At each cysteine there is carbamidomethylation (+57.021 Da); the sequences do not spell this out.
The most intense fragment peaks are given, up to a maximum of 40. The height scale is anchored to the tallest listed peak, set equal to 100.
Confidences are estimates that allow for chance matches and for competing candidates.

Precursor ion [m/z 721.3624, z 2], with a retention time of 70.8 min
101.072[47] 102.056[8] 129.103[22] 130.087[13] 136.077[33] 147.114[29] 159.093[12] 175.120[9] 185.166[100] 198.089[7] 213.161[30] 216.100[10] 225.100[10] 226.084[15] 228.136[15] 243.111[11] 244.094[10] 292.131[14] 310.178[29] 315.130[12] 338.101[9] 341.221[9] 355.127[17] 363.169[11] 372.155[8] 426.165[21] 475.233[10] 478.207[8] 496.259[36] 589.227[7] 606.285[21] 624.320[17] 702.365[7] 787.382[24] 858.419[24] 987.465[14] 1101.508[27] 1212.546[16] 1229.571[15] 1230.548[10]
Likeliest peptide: IVQNEAYQWYK (0.99)
PTMs: none
Error: +4.5 ppm
Explained intensity: 85%
Backbone bonds with an ion: 9 of 10
From protein: Protein kinase (ABC1, A0A1D8PCI9)
Species: Candida albicans
Observed mass: 1440.710 Da
Peak assignments:
101.072[47][imm Q] 102.056[8][imm E] 129.103[22][y1-18] 130.087[13][y1-17] 136.077[33][imm Y] 147.114[29][y1] 159.093[12][imm W] 175.120[9][unknown] 185.166[100][a2] 198.089[7][unknown] 213.161[30][b2] 216.100[10][int. NE-28] 225.100[10][unknown] 226.084[15][int. NE-18] 228.136[15][int. VQ] 243.111[11][int. QN] 244.094[10][int. NE] 292.131[14][int. YQ] 310.178[29][y2] 315.130[12][int. NEA] 338.101[9][unknown] 341.221[9][b3] 355.127[17][unknown] 363.169[11][int. AYQ] 372.155[8][int. QNE] 426.165[21][unknown] 475.233[10][unknown] 478.207[8][unknown] 496.259[36][y3] 589.227[7][unknown] 606.285[21][y9-18^2+] 624.320[17][y4] 702.365[7][unknown] 787.382[24][y5] 858.419[24][y6] 987.465[14][y7] 1101.508[27][y8] 1212.546[16][y9-17] 1229.571[15][y9] 1230.548[10][unknown]

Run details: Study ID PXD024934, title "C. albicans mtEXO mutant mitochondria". Species sampled: Candida albicans. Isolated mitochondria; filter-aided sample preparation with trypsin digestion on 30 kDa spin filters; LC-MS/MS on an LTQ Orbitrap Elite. Conditions of this sample: material: isolated mitochondria; extract: FASP trypsin digest. Protease: trypsin. Fragmentation: HCD; instrument: LTQ Orbitrap Elite.